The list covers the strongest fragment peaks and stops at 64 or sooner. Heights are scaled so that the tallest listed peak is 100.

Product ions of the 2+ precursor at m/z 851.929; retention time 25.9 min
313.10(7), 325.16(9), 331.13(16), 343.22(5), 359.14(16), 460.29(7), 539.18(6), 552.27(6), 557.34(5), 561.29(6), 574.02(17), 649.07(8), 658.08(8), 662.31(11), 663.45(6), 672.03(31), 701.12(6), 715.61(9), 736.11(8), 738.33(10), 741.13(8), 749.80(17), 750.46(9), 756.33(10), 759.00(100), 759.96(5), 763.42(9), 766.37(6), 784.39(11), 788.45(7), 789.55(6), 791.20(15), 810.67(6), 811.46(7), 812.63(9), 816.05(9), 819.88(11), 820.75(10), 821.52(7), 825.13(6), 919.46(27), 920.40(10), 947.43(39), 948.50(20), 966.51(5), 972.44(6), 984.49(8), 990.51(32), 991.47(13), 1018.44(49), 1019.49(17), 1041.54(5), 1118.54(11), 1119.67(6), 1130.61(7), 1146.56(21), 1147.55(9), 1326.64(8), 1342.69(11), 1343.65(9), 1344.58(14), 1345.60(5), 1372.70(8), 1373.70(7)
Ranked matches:
#1 ADSSPVKAGVETTTPS[Formyl]K - 80%
#2 ADSSPVKAGVETTT[Formyl]PSK - 5%
Peak assignments for the first candidate:
b4-H2O: 343.22
y3: 359.14
y4: 460.29
b6-H2O: 539.18
b6: 557.34
y5: 561.29
y11 2+: 574.02
y6: 662.31
y6 isotope: 663.45
y13 2+: 672.03
y14 2+: 715.61
b8-H2O: 738.33
y15-H2O 2+: 749.80
b8: 756.33
y15 2+: 759.00
y7: 791.20
y9: 947.43
y9 isotope: 948.50
y10: 1018.44
y10 isotope: 1019.49
b11: 1041.54
y11: 1146.56
y11 isotope: 1147.55
b14-H2O: 1326.64
y13: 1342.69
y13 isotope: 1343.65
b14: 1344.58
b14 isotope: 1345.60

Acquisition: organism=Homo sapiens. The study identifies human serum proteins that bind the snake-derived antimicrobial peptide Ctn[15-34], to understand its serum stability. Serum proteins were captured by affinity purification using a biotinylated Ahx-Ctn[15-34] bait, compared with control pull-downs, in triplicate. Digestion enzyme: trypsin. Spectra were acquired by CID fragmentation; the instrument was LTQ Orbitrap Velos. Fragment masses are of low resolution, good to about 0.5 m/z.